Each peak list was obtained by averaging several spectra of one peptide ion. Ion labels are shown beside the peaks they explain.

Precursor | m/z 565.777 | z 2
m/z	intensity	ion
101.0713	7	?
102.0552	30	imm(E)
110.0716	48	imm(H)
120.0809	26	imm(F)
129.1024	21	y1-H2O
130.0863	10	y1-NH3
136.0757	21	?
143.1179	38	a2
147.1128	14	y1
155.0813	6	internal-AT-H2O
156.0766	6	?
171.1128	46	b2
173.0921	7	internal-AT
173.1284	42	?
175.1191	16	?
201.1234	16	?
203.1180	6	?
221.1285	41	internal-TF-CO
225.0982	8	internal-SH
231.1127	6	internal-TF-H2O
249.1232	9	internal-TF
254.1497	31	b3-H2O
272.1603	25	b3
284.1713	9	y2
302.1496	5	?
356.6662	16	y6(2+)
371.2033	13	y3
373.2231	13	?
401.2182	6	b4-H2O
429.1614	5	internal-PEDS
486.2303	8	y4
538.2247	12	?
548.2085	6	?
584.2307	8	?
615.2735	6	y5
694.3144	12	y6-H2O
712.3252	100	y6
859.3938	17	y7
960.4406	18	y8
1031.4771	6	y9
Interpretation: VATFPEDSHK [99%]
Molecular formula: C50H75N13O17; Source protein: Molybdate-binding protein ModA (modA, P37329); Protein positions: 207-216; Organism: Escherichia coli; Residues whose order the peaks leave open: none

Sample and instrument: The sample is from Escherichia coli. Fragmentation was carried out by HCD.